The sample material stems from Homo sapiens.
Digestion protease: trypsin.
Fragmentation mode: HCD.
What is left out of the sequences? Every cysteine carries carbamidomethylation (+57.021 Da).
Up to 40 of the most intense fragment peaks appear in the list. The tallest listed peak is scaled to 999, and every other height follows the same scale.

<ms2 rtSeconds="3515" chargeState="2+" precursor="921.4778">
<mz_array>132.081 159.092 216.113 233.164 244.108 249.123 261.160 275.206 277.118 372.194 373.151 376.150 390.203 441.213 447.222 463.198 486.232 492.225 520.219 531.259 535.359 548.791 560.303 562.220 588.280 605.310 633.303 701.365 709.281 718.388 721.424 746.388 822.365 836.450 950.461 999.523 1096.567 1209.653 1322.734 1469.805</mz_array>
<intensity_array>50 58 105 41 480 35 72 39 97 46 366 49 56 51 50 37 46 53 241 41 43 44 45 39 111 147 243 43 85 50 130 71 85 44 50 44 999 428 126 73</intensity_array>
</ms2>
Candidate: GWEFILPYDGEFIKK [99%]
Formula: C91H128N18O23 | Monoisotopic mass: 1840.9400 Da | Intensity explained: 89% | Bond coverage: 10 of 14 | From protein: DNA-directed RNA polymerase III subunit RPC5 (POLR3E, Q9NVU0) | Location: 397-411 | Order not fixed by the main ion series: G1-W2, G10-E11, F12-I13
Fragment assignments:
159.092  Imm-W
216.113  a2
233.164  internal FI-CO
244.108  b2
249.123  internal EF-CO
261.160  internal FI
275.206  y2
277.118  internal EF
372.194  internal EFI-H2O
373.151  b3
376.150  internal PYD
390.203  internal EFI
447.222  internal GEFI
463.198  internal WEF
492.225  a4
520.219  b4
535.359  y4
548.791  y9++
605.310  a5
633.303  b5
709.281  internal PYDGEF
718.388  a6
721.424  y6
746.388  b6
836.450  y7
999.523  y8
1096.567  y9
1209.653  y10
1322.734  y11
1469.805  y12